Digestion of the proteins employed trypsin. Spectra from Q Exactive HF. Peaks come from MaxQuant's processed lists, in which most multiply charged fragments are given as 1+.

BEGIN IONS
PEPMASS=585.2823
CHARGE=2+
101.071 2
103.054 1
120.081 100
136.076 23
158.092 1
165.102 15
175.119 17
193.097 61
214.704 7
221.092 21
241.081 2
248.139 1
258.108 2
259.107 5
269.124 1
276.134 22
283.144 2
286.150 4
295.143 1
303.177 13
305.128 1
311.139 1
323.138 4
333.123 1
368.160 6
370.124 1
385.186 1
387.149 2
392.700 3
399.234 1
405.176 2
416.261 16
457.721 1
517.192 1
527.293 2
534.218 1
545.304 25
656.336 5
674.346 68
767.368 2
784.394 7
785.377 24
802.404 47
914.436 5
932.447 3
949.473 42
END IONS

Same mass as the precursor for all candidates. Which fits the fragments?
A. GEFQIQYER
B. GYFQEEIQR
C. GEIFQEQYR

B
b and y ions with a match: 1 for A, 9 for B and 1 for C.

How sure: 0.99
Labelled peaks: 120.081 [imm. F], 674.346 [y5], 193.097 [a2], 802.404 [y6], 949.473 [y7], 545.304 [y4], 785.377 [y6-NH3], 136.076 [imm. Y], 276.134 [int(FQ)], 221.092 [b2], 175.119 [y1], 416.261 [y3], 303.177 [y2], 784.394 [y6-H2O], 368.160 [b3], 656.336 [y5-H2O], 286.150 [y2-NH3], 932.447 [y7-NH3], 392.700 [y6-H2O++], 283.144 [int(YF-CO)], 101.071 [imm. Q], 258.108 [int(QE)], 527.293 [y4-H2O], 387.149 [int(QEE)], 405.176 [int(FQE)], 534.218 [int(FQEE)], 311.139 [int(YF)], 248.139 [int(FQ-CO)], 158.092 [y1-NH3], 399.234 [y3-NH3]